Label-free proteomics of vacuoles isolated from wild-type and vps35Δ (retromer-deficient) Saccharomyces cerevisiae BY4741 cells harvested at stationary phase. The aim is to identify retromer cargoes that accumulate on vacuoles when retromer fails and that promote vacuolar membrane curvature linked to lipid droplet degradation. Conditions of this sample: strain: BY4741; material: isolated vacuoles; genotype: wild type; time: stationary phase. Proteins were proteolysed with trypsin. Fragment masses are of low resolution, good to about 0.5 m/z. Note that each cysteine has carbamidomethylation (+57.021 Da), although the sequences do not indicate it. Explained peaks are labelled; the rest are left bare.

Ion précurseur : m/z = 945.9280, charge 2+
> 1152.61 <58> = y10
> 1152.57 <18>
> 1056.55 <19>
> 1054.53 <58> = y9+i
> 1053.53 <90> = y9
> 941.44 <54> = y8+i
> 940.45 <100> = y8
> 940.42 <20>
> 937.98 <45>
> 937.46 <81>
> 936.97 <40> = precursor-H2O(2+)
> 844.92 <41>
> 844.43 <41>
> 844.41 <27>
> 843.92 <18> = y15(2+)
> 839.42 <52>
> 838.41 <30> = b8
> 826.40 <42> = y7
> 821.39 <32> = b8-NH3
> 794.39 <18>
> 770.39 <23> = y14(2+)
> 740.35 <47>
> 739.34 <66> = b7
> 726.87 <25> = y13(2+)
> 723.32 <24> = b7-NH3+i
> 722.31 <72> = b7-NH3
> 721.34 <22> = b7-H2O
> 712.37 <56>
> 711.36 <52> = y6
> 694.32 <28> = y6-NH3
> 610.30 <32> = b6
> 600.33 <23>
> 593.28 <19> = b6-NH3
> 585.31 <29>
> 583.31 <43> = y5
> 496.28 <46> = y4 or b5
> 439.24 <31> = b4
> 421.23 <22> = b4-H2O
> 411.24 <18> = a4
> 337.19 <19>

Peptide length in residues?
Residues: 17.

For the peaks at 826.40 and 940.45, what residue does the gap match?
Observed difference: 114.05. Matching residue: asparagine (N). Residue mass: 114.04.

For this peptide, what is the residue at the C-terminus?
Residue: lysine (K).

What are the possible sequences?
* GFFSGNEVINDQSDYAK 99%

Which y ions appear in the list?
y5, y6, y7, y8, y9, y10, y13, y14 and y15.

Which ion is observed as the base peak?
Peak m/z 940.45 -> y8: the last 8 residues (NDQSDYAK), charge 1+.